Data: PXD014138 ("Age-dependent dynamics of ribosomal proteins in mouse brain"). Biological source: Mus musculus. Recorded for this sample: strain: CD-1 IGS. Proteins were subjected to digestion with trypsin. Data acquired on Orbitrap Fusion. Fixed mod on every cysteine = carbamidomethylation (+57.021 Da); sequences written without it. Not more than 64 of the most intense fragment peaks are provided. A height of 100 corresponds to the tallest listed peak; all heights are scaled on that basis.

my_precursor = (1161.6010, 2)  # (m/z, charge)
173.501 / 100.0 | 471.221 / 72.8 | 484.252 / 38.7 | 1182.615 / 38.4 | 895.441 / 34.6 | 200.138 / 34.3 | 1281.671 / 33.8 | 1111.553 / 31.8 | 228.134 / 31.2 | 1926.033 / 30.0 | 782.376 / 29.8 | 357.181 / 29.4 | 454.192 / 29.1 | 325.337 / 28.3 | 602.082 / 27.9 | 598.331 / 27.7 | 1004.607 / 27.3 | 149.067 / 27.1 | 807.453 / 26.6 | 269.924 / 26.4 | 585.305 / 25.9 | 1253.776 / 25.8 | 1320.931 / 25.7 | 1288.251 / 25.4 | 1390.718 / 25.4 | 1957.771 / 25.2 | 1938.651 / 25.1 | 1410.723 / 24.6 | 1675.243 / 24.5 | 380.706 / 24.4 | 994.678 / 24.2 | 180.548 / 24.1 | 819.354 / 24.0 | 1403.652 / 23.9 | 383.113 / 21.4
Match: NLQDINTLEVAGDIQLTHVQT (high)
Formula: C99H164N28O36 | Calculated mass: 2321.1863 Da | Share of listed intensity explained: 36% | Protein's organism: Mus musculus | Precursor neutral mass: 2321.187 Da | Order not shown by the fragments: N1-L2, Q3-D4, I5-L8, A11-L16, H18-T21
Fragment annotation:
484.252	y4
585.305	y5
1182.615	y11
1281.671	y12
1410.723	y13
228.134	b2
471.221	b4
454.192	b4-17
782.376	b7-17
895.441	b8-17
200.138	a2